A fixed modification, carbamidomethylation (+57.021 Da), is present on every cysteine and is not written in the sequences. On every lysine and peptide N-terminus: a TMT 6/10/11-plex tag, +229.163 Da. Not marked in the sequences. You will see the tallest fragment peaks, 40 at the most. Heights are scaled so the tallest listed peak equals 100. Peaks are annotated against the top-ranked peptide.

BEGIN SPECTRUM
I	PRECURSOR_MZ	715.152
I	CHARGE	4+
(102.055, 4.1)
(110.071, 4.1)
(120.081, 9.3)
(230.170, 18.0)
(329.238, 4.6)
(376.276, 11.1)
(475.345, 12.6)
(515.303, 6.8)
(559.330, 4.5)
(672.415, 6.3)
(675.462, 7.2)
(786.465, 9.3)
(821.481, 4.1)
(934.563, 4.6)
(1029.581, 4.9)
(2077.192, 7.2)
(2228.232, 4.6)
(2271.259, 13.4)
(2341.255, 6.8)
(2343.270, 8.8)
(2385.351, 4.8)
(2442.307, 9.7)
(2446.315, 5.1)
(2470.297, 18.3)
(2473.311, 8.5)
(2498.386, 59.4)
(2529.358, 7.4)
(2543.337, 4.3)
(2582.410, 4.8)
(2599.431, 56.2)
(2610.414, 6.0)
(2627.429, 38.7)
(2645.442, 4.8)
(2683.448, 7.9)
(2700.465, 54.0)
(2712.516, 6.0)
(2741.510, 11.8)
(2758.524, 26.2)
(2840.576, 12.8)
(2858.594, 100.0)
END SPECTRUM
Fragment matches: -
Candidate: not identified
Precursor neutral mass: 2856.579 Da

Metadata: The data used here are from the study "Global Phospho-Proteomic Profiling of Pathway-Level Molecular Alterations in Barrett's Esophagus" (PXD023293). Organism: Homo sapiens. The sample: material: esophageal biopsy; multiplexed: Barrett's esophagus, paired adjacent normal and non-Barrett's control biopsies. The proteins underwent trypsin digestion. The instrument used was Q Exactive HF-X. The software merged each recognised isotope cluster into one peak at charge 1.